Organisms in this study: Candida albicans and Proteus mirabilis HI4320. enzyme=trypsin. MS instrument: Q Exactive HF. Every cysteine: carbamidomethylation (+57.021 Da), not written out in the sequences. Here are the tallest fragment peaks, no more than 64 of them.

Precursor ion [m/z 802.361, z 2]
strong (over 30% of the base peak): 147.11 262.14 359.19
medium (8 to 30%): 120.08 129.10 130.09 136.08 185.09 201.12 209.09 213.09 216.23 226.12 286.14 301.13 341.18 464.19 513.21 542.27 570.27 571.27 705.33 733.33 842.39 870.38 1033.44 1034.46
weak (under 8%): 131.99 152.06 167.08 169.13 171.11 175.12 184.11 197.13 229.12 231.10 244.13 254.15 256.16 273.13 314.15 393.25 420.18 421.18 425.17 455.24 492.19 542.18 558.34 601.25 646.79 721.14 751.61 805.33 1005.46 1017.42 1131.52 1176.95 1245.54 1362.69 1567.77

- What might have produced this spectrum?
  1. DLGFHYHYPDPDK, probability 0.99

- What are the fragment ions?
  m/z 120.08: immonium F
m/z 129.10: y1-H2O
m/z 130.09: y1-NH3
m/z 136.08: immonium Y
m/z 147.11: y1
m/z 171.11: int(LG)
m/z 185.09: int(PD-CO)
m/z 201.12: a2
m/z 213.09: int(PD)
m/z 229.12: b2
m/z 244.13: y2-H2O
m/z 262.14: y2
m/z 273.13: int(HY-CO)
m/z 286.14: b3
m/z 301.13: int(HY)
m/z 341.18: y3-H2O
m/z 359.19: y3
m/z 425.17: int(PDPD)
m/z 464.19: int(YHY)
m/z 513.21: int(HYPD)
m/z 542.27: a5
m/z 570.27: b5
m/z 571.27: y5
m/z 601.25: int(HYHY)
m/z 705.33: a6
m/z 733.33: b6
m/z 842.39: a7
m/z 870.38: b7
m/z 1017.42: y8-NH3
m/z 1034.46: y8
m/z 1245.54: b10